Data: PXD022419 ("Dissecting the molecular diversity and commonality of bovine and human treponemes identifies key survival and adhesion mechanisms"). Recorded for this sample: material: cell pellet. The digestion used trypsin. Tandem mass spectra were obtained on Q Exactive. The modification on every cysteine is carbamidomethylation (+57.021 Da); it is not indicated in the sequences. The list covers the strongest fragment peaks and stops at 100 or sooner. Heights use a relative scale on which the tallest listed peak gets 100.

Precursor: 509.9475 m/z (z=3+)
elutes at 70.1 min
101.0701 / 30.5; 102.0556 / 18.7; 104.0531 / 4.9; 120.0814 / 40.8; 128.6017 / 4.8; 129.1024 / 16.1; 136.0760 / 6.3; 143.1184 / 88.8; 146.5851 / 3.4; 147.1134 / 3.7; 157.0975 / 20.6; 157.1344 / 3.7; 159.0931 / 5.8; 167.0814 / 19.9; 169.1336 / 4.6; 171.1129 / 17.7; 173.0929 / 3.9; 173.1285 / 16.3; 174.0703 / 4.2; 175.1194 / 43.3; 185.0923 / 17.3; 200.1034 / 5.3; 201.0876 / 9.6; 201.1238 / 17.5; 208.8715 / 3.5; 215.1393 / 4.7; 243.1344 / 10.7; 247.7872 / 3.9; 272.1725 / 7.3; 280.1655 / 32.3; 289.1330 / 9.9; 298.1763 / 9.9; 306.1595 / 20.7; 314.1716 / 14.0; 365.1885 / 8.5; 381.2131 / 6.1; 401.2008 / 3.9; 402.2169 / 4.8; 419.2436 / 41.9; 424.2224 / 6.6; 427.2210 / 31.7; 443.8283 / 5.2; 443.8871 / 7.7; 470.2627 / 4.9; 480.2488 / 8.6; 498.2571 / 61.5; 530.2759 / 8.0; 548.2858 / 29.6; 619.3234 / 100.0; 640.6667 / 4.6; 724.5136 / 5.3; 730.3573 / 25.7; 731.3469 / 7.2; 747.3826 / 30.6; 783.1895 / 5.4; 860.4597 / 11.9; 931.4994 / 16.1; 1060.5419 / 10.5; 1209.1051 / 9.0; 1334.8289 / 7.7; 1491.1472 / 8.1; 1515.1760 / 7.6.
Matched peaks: 101.0701: imm Q | 102.0556: imm E | 104.0531: imm M | 143.1184: a(2) | 157.0975: internal-PS-CO | 167.0814: internal-PS-H2O | 171.1129: b(2) | 173.0929: internal-EA-CO | 173.1285: internal-SL-CO | 175.1194: y(1) | 185.0923: internal-PS | 200.1034: internal-QA | 201.0876: internal-EA | 201.1238: internal-SL | 215.1393: internal-LE-CO | 243.1344: internal-LE | 280.1655: internal-PSL-H2O | 289.1330: y(2)-NH3 | 298.1763: internal-PSL | 306.1595: y(2) | 314.1716: internal-LEA | 365.1885: y(6)-H2O++ | 401.2008: internal-SLEA | 402.2169: y(3)-NH3 | 419.2436: y(3) | 427.2210: internal-PSLE | 498.2571: internal-PSLEA | 530.2759: y(4)-H2O | 548.2858: y(4) | 619.3234: y(5) | 730.3573: y(6)-NH3 | 747.3826: y(6) | 860.4597: y(7) | 931.4994: y(8) | 1060.5419: y(9)
Rank 1: AVPSLEALQAELMR
Est. probability: 99%
PTMs: none | Monoisotopic mass: 1526.8127 Da | Precursor error: +5.2 ppm | Bond coverage: 10 of 13 | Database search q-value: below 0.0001 | Protein match: PDZ domain-containing protein (HMPREF9195_01421, A0AA87TGD0) | Precursor neutral mass: 1526.821 Da | Stretches of unproven order: A1-V2, P3-L5